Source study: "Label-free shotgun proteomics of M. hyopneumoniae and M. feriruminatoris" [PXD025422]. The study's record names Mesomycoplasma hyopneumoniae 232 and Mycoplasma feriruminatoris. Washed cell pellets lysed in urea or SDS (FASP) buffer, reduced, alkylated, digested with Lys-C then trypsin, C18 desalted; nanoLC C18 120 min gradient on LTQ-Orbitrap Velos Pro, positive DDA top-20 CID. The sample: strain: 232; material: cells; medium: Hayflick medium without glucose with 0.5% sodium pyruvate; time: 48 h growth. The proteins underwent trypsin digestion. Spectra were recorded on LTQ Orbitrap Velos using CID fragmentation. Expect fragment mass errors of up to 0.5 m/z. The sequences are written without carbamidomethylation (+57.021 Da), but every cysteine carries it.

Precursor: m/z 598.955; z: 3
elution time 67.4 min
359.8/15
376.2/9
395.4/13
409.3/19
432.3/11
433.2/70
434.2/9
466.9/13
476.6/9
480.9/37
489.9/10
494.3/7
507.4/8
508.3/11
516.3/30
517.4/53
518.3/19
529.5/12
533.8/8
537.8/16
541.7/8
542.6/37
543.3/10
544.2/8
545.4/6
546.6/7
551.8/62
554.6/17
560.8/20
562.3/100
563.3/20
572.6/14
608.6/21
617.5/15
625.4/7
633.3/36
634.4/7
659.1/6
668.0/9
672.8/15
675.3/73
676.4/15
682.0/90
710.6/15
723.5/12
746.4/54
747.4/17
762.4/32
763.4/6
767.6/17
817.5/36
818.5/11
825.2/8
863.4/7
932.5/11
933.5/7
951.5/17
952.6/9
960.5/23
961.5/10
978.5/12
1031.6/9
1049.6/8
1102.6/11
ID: DRFVDIADTSLEGNDK 0.99
Modifications: none | Chemical formula: C75H119N21O30 | Intensity explained: 71% | Bonds covered: 11 of 15 | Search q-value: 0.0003 | From protein: ABC transporter substrate-binding protein PnrA-like domain-containing protein (mhp623, Q5ZZT4) | Protein positions: 379-394 | Taxon: Mesomycoplasma hyopneumoniae | Stretches of unproven order: D1-D5
Labelled peaks:
y3: 376.2
b7^2: 409.3
y8^2: 432.3
y4: 433.2
y4 iso1: 434.2
b8^2: 466.9
y9^2: 489.9
b9-H2O^2: 508.3
b9^2: 517.4
b10-H2O^2: 551.8
b10^2 or y15^3: 560.8
y5: 562.3
y5 iso1: 563.3
b11^2: 617.5
b5: 633.3
b5 iso1: 634.4
b12-H2O^2: 672.8
y6: 675.3
y6 iso1: 676.4
b12^2: 682.0
b13^2: 710.6
b6: 746.4
b6 iso1: 747.4
y7: 762.4
y7 iso1: 763.4
b14^2: 767.6
b7: 817.5
b7 iso1: 818.5
b15^2: 825.2
y8: 863.4
b8: 932.5
b8 iso1: 933.5
y9-H2O: 960.5
y9-H2O iso1: 961.5
y9: 978.5
y10: 1049.6